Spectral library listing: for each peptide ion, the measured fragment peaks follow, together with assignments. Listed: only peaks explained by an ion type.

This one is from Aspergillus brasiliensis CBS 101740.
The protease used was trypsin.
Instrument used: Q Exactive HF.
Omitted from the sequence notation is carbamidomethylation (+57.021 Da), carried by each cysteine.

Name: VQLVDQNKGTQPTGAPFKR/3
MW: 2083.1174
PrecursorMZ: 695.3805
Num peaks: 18
175.119 14 y1
211.107 29 b2-NH3
228.134 100 b2
341.218 28 b3
437.250 14 y8++
547.336 16 y4
675.388 20 y6
776.435 15 y7
813.926 15 y15-H2O++
822.934 19 y15++
823.431 24 y15++ 13C
863.937 12 y16-NH3++
872.458 28 y16++
873.488 99 y8
920.486 19 y17-NH3++
928.995 44 y17++
929.505 57 y17++ 13C
1159.607 33 y11
Probability correct: 99%

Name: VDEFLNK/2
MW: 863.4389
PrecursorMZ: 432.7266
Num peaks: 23
72.081 100 imm V
84.081 5 imm K-NH3
86.097 17 imm L/I
102.055 3 imm E
120.081 8 imm F
129.102 18 y1-H2O
130.086 3 y1-NH3
147.113 7 y1
187.108 20 a2
215.102 17 b2
217.081 2 int. DE-CO
243.143 2 y2-H2O
244.128 7 y2-NH3
245.077 14 int. DE
261.156 29 y2
277.119 5 int. EF
344.144 3 b3
374.240 10 y3
392.144 15 int. DEF
521.306 7 y4
632.341 3 y5-H2O
650.346 8 y5
765.370 6 y6
Probability correct: 99%

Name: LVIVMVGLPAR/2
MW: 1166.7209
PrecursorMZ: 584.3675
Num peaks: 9
86.097 100 imm L/I
175.119 24 y1
185.165 44 a2
213.159 75 b2
513.312 29 y5
612.381 36 y6
743.421 27 y7
842.493 28 y8
955.572 29 y9
Probability correct: 99%